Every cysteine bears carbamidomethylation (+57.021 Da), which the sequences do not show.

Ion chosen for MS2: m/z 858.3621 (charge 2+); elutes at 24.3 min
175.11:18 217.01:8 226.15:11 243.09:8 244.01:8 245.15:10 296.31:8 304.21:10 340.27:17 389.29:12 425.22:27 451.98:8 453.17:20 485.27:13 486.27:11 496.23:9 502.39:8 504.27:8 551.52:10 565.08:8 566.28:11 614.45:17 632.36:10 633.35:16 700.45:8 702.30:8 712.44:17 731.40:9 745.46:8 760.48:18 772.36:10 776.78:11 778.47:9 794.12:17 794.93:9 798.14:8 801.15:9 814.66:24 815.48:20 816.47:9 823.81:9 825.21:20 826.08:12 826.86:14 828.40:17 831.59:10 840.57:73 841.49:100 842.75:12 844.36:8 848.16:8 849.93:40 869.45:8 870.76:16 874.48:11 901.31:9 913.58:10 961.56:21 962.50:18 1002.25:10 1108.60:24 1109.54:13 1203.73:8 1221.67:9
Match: SEDEM[Oxidation]FSNQQTVER, near certain, 99%
Bonds covered: 8 of 13
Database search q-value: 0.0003
Protein match: V-type proton ATPase subunit a (TGME49_232830, A0A125YQ93)
Protein positions: 662-675
Taxon: Toxoplasma gondii
Order not shown by the fragments: S1-E2, D3-M5, T11-E13
Ion assignments:
m/z 1108.60: y(9)+
m/z 961.56: y(8)+
m/z 175.11: y(1)+
m/z 760.48: y(6)+
m/z 1109.54: y(9)+ 13C
m/z 874.48: y(7)+
m/z 304.21: y(2)+ or a(3)+
m/z 632.36: y(5)+
m/z 504.27: y(4)+
m/z 217.01: b(2)+

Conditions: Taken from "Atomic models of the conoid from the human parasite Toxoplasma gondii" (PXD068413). The specimen is from Toxoplasma gondii. Digestion: trypsin. Source instrument: Orbitrap Eclipse. Low-resolution MS/MS; allow 0.5 m/z on fragment masses.